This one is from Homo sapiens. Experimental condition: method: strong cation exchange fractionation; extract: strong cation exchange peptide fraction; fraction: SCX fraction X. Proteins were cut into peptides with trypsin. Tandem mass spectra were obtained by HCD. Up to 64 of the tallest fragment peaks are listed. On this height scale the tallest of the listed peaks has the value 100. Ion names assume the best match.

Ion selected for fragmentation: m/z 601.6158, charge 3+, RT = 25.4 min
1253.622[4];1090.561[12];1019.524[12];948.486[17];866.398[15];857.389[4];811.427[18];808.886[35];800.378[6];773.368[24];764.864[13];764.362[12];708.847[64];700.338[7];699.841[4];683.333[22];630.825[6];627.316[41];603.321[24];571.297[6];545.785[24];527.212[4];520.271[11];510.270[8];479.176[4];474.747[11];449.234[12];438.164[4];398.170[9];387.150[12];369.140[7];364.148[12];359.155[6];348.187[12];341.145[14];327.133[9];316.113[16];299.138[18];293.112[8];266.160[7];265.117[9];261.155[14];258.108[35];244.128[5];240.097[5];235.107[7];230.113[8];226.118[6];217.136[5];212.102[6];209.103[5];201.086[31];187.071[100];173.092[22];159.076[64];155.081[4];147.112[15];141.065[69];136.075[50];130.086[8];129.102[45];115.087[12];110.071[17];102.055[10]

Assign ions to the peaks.
187.071 is b2; 708.847 is y12(2+); 159.076 is a2; 136.075 is immonium Y; 129.102 is y1-H2O; 627.316 is y11(2+); 258.108 is b3; 808.886 is y14(2+); 201.086 is internal-AE; 773.368 is y13(2+); 545.785 is y10(2+); 173.092 is internal-AT; 683.333 is y6; 811.427 is y7; 299.138 is internal-YY-CO; 110.071 is immonium H; 948.486 is y8; 316.113 is internal-DAE; 866.398 is y15(2+); 147.112 is y1; 261.155 is y2; 764.864 is y13-H2O(2+) M+1; 1090.561 is y10; 348.187 is y3; 449.234 is y4; 1019.524 is y9; 387.150 is b4; 364.148 is internal-AEY; 764.362 is y13-H2O(2+); 474.747 is y8(2+); 520.271 is y5; 102.055 is immonium E; 398.170 is internal-YYA; 327.133 is internal-YY; 265.117 is internal-EY-CO; 230.113 is a3; 510.270 is y9(2+); 130.086 is y1-NH3; 293.112 is internal-EY; 700.338 is y12-NH3(2+); 266.160 is internal-HK; 235.107 is internal-YA; 369.140 is b4-H2O; 359.155 is a4; 800.378 is y14-NH3(2+); 244.128 is y2-NH3; 240.097 is b3-H2O; 209.103 is internal-AH; 155.081 is internal-AT-H2O; 699.841 is y12-H2O(2+); 527.212 is internal-AEYY; 1253.622 is y11; 857.389 is y15-H2O(2+); 479.176 is internal-DAEY

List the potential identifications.
ADAEYYAAHKYATSNK
Match probability: 99%
Other possibilities: n/a

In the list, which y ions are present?
y1, y2, y3, y4, y5, y6, y7, y8, y9, y10, y11, y12, y13, y14 and y15.

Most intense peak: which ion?
m/z 187.071 = b2; the first 2 residues (AD), charge 1+.